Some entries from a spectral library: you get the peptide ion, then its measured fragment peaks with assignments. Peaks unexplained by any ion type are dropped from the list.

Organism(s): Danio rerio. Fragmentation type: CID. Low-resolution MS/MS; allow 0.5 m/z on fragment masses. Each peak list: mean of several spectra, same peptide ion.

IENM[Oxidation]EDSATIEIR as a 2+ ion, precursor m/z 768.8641
	288.20;56 y2
	417.20;100 y3
	530.40;35 y4
	631.40;65 y5
	632.60;22 y5 13C
	647.80;54 y11 2+
	702.60;27 y6
	712.40;18 y12 2+
	748.40;17 b6
	759.80;52 parent-H2O 2+
	789.60;45 y7
	888.40;19 b8-H2O
	904.60;55 y8
	906.40;20 b8
	1007.40;18 b9
	1033.60;32 y9
	1102.60;23 b10-H2O
	1180.60;17 y10
	1249.60;15 b11
	1294.60;21 y11
	1345.60;15 b12-NH3
	1362.60;14 b12
Match confidence: 99%